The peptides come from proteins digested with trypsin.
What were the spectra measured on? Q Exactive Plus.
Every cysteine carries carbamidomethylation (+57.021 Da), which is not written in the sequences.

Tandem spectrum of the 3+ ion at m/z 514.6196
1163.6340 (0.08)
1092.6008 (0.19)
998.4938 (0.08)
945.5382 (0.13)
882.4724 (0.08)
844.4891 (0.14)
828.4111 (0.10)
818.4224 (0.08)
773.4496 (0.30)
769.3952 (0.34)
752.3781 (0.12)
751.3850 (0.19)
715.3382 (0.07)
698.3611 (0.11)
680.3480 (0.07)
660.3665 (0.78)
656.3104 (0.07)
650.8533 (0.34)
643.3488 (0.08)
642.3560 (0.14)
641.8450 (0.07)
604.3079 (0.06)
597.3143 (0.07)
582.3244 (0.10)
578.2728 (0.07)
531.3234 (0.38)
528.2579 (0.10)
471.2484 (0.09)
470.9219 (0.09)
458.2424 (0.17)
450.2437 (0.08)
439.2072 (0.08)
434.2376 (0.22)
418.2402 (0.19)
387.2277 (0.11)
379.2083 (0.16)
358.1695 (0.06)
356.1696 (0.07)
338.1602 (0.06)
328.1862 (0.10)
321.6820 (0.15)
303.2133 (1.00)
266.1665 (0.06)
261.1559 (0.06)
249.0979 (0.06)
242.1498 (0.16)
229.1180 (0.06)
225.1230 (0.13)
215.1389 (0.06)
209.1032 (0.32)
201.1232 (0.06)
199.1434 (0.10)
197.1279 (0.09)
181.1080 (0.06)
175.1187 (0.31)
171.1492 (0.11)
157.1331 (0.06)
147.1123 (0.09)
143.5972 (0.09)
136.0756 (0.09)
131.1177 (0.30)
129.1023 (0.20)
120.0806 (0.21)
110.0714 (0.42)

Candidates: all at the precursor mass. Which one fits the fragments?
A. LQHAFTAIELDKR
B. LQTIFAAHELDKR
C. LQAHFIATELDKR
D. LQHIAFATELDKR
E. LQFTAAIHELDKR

Choice A, LQHAFTAIELDKR.

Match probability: 99%
Assignments:
303.21 → y2
660.37 → y5
110.07 → immonium H
531.32 → y4
650.85 → y11++
769.40 → b7
209.10 → internal HA
175.12 → y1
773.45 → y6
434.24 → y11+++
120.08 → immonium F
1092.60 → y9
751.39 → b7-H2O
418.24 → y3
242.15 → b2
379.21 → b3
321.68 → y5-H2O++
844.49 → y7
642.36 → y5-H2O
945.54 → y8
225.12 → b2-NH3
752.38 → b7-NH3
387.23 → y6++
698.36 → b6
582.32 → y10++
143.60 → y2-NH3++
450.24 → b4
1163.63 → y10
641.85 → y11-H2O++
680.35 → b6-H2O
356.17 → internal HAF
597.31 → b5
201.12 → internal LD-CO
266.17 → y4++
181.11 → internal HA-CO
229.12 → internal LD